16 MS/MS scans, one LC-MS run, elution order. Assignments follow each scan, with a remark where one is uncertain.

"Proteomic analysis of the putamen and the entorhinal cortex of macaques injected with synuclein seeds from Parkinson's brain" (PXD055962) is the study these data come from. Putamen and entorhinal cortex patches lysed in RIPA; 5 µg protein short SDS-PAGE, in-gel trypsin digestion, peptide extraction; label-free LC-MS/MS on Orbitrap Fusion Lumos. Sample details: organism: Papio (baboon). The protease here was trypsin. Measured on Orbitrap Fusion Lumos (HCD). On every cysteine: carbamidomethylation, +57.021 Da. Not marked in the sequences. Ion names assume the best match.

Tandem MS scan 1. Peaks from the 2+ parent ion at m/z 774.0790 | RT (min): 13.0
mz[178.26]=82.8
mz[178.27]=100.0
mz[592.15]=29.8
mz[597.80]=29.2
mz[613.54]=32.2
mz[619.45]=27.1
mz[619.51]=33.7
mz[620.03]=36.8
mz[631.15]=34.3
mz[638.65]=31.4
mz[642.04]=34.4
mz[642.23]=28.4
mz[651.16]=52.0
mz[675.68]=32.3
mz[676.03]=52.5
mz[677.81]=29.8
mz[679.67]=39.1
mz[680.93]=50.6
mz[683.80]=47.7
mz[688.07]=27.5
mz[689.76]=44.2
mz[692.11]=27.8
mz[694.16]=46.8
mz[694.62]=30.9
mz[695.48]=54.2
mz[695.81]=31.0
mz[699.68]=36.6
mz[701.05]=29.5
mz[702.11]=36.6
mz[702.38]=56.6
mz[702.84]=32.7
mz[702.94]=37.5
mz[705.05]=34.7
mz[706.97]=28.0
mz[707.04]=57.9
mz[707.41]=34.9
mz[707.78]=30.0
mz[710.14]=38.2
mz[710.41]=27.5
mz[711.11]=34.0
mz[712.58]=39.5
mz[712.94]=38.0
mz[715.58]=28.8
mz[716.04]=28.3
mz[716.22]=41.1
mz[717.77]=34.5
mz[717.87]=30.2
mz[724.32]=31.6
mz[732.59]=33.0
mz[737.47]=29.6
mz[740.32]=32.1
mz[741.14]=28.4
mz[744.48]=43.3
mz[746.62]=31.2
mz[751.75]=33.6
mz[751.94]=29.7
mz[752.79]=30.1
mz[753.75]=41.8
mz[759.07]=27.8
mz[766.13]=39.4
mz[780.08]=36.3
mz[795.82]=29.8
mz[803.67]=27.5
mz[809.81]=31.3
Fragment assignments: no assignments
First choice: no peptide assigned
Neutral mass: 1546.143 Da

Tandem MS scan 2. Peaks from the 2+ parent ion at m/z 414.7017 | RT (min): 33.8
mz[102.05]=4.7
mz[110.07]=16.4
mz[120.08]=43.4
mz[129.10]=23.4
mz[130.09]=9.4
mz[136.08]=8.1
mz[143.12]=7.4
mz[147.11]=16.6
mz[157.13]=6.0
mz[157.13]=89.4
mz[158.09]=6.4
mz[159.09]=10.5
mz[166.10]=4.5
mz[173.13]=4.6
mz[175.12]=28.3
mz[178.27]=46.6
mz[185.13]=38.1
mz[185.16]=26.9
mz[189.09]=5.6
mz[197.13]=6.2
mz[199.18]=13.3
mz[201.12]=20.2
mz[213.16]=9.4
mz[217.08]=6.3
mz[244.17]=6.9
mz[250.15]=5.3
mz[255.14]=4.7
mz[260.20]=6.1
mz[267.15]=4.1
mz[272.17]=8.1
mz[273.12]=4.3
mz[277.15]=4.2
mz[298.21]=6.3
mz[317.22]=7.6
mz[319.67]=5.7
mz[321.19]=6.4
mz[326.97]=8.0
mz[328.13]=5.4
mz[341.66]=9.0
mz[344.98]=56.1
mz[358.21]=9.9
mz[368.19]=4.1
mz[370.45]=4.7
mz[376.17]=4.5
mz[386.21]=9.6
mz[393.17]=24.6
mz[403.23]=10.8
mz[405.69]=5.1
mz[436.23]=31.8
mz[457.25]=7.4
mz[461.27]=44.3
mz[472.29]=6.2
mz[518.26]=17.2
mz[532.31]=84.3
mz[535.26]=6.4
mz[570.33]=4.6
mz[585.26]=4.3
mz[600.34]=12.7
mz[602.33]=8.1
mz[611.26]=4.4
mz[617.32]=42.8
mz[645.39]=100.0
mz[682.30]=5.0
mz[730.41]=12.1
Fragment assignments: no assignments
First choice: not identified
Neutral mass: 827.389 Da

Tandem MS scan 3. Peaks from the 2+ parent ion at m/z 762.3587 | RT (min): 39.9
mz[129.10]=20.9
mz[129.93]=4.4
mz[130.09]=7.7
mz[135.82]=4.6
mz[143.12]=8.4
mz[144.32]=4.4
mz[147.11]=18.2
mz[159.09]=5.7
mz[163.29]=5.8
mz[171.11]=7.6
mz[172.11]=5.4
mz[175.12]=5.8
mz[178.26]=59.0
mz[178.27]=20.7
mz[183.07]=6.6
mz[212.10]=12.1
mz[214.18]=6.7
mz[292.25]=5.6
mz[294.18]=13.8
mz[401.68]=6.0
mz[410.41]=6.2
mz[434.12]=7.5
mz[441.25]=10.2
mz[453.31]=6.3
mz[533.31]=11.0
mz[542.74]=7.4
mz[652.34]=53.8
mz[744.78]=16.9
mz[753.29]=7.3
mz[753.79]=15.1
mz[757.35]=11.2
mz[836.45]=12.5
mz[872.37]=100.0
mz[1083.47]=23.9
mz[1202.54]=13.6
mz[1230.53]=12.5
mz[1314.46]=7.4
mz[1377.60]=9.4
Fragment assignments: no assignments
First choice: not identified
Neutral mass: 1522.703 Da

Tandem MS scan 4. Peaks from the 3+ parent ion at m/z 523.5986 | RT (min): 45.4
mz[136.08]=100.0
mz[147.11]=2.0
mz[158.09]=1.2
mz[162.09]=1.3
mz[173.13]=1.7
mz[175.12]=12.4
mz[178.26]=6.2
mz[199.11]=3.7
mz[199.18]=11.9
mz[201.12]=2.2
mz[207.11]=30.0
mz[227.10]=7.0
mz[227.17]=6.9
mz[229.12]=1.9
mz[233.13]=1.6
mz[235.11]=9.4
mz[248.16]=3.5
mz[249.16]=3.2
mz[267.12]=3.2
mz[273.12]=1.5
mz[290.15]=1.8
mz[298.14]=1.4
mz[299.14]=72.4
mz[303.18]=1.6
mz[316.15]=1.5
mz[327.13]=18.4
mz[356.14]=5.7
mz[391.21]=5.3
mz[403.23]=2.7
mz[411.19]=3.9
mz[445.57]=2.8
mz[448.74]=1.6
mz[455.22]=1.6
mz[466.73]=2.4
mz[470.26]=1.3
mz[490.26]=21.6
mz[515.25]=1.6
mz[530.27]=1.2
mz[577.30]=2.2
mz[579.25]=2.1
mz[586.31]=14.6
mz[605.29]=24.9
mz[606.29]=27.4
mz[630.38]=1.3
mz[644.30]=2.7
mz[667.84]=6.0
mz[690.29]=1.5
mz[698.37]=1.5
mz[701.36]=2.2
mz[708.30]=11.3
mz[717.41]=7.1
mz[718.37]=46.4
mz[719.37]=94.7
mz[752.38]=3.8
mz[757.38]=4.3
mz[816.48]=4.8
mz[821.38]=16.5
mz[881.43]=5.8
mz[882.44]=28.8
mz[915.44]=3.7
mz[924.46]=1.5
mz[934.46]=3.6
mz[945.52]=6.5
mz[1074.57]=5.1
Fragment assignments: no assignments
First choice: no confident match
Neutral mass: 1567.774 Da
Several fragments fit a peptide of similar m/z: YYLDSLDR, 2+, precursor 522.75. Ions: 175.12 (y1) | 290.15 (y2) | 327.13 (b2) | 403.23 (y3) | 490.26 (y4) | 605.29 (y5) | 718.37 (y6) | 881.43 (y7)

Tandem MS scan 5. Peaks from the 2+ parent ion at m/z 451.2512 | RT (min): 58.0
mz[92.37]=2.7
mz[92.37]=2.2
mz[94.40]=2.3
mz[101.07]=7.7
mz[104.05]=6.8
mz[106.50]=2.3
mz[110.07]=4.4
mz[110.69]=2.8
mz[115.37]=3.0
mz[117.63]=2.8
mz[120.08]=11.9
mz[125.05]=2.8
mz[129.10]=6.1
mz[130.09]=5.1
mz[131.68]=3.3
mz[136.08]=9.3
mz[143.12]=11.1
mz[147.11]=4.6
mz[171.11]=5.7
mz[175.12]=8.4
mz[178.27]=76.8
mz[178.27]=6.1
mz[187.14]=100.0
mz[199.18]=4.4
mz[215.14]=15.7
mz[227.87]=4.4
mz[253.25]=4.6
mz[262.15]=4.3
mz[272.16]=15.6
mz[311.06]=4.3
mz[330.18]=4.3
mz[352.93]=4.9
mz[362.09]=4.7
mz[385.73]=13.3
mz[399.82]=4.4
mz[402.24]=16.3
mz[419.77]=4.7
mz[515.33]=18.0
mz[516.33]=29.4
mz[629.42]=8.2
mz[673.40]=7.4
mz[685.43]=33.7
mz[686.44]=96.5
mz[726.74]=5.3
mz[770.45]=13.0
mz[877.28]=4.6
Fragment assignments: no assignments
First choice: no peptide assigned
Neutral mass: 900.488 Da

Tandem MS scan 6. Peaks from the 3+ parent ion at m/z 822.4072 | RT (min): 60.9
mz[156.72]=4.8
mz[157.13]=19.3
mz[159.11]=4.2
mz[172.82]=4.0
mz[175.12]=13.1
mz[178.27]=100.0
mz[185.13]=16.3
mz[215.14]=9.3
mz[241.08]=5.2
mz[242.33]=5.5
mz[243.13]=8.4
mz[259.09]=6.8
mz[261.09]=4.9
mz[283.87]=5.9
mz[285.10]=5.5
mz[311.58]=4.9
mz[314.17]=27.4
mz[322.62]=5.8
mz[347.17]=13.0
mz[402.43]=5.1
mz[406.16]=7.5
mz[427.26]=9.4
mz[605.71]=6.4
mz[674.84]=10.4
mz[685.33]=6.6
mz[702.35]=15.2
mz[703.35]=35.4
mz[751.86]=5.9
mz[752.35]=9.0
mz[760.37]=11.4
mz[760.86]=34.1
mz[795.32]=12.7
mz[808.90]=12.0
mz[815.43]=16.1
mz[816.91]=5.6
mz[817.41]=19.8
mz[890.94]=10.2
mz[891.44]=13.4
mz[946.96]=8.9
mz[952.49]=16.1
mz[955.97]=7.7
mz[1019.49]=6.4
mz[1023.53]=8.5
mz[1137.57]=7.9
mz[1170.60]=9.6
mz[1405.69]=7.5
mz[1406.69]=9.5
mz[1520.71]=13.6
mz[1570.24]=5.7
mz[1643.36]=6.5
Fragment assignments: no assignments
First choice: unassigned
Neutral mass: 2464.200 Da

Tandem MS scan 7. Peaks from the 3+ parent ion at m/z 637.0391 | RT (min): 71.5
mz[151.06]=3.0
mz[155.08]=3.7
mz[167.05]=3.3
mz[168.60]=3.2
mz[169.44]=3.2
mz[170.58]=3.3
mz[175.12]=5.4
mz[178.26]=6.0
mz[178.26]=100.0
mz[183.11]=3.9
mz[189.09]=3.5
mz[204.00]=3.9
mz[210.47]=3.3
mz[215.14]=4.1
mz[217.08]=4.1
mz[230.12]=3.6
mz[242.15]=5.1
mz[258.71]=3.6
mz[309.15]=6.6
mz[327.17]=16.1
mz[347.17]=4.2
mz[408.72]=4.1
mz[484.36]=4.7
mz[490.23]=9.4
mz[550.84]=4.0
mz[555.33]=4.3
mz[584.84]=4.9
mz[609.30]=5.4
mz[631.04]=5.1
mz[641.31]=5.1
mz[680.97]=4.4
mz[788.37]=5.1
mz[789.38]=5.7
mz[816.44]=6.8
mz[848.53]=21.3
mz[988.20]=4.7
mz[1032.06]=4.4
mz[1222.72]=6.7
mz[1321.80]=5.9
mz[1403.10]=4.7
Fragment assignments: 848.53 (y7) | 816.44 (b7-H2O) | 1222.72 (y10) | 1321.80 (y11) | 631.04 (precursor-H2O(3+)) | 347.17 (b3)
First choice: QAFLQVFVQPHIIQLK [very likely, 90%]
Precursor mass error: -1.6 ppm
Neutral mass: 1908.095 Da

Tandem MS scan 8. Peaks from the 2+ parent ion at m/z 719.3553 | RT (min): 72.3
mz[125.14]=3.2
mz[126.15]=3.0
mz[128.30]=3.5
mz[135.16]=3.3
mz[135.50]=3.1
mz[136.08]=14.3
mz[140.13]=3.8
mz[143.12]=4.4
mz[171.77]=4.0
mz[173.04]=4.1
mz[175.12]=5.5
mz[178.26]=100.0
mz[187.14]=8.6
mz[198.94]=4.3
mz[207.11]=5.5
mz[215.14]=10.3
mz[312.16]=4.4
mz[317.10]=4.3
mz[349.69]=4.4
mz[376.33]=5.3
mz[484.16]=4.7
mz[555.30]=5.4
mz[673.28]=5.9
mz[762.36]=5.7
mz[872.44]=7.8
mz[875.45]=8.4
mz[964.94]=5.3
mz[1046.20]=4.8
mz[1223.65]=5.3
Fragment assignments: no assignments
First choice: no reliable match
Neutral mass: 1436.696 Da

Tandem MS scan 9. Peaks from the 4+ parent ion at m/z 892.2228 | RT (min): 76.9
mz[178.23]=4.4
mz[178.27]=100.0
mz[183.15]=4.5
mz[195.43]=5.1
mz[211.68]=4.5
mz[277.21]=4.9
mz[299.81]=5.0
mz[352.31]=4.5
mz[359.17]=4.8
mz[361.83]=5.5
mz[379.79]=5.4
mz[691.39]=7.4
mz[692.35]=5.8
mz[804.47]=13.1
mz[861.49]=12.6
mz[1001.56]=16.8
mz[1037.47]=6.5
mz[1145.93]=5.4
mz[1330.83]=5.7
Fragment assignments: no assignments
First choice: no reliable match
Neutral mass: 3564.862 Da

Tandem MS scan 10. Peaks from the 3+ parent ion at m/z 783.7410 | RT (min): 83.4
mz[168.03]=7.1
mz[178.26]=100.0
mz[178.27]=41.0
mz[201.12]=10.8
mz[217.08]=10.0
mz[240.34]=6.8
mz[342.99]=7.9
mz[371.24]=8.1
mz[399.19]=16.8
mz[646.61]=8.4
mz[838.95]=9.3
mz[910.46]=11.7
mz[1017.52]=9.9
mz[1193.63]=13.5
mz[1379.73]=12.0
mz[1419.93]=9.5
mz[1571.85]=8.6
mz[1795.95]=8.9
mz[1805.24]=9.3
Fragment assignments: no assignments
First choice: unassigned
Neutral mass: 2348.201 Da

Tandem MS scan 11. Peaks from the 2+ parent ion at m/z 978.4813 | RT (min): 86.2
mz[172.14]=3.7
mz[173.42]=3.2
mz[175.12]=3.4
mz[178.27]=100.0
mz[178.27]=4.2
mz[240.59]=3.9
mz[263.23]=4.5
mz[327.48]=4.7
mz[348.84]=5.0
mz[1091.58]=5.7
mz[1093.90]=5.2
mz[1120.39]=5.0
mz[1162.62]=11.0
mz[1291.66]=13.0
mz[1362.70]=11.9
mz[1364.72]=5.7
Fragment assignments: 1291.66 (y11) | 1362.70 (y12) | 1162.62 (y10) | 1091.58 (y9) | 175.12 (y1)
First choice: LDFSMAEALNQEFLATR [very likely, 90%]
Precursor mass error: +1.1 ppm
Neutral mass: 1954.948 Da

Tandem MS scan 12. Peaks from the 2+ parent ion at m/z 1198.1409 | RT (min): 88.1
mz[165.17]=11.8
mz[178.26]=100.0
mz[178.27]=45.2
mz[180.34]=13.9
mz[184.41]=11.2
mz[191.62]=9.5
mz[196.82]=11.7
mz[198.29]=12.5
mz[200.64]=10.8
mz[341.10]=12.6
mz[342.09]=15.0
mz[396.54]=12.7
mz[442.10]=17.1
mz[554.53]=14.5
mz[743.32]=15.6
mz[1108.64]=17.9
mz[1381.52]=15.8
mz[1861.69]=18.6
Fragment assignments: 1108.64 (y9)
First choice: VYVQQNNVENVYNLGLIIFR [toss-up, 55%]; alternatively other [toss-up, 45%]
Neutral mass: 2394.267 Da

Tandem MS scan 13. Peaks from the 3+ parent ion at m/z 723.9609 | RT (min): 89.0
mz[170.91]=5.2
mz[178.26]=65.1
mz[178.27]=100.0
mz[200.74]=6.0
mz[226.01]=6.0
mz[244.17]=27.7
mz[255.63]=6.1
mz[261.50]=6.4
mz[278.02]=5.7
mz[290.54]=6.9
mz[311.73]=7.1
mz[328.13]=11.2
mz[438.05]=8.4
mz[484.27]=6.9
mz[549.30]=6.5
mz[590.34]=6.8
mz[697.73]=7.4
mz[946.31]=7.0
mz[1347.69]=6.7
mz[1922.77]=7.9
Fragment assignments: no assignments
First choice: no peptide assigned
Neutral mass: 2168.861 Da

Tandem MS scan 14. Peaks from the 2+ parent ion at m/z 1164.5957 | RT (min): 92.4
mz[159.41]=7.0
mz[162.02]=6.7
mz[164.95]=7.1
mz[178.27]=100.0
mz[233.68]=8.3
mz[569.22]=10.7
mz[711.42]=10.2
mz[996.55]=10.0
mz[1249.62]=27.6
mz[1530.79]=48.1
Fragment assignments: 1530.79 (y13) | 1249.62 (y10) | 569.22 (b5-NH3) | 711.42 (y5)
First choice: ENVQDVLPALPNPDDYFLLR [toss-up, 60%]; alternatively other [toss-up, 40%]
Neutral mass: 2327.177 Da

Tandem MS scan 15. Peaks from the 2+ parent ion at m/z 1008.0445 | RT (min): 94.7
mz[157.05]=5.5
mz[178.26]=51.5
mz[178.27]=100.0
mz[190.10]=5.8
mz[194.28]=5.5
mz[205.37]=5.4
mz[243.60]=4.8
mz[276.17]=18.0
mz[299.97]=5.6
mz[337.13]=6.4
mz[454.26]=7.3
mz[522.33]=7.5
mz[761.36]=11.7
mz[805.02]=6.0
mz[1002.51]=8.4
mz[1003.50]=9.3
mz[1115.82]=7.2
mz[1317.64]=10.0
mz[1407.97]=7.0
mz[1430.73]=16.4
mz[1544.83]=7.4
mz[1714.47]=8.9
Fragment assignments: 276.17 (y2) | 1430.73 (y12) | 761.36 (y6) | 1317.64 (y11) | 1003.50 (y8 isotope) | 1002.51 (y8) | 454.26 (b5-H2O)
First choice: SVATLILDSLIQCPIDTR [very likely, 90%]
Precursor mass error: -1.2 ppm
Neutral mass: 2014.074 Da

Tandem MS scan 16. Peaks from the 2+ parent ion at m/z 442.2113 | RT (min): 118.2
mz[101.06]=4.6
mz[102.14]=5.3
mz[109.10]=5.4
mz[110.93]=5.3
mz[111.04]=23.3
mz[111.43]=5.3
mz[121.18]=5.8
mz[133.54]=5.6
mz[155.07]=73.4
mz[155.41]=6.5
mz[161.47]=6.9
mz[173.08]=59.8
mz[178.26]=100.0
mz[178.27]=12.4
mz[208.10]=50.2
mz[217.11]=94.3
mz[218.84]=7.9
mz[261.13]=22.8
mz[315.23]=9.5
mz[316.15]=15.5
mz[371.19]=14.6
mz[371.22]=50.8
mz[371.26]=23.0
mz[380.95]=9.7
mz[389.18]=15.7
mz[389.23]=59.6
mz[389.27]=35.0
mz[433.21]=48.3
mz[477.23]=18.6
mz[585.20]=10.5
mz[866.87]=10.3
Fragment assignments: no assignments
First choice: unknown
Neutral mass: 882.408 Da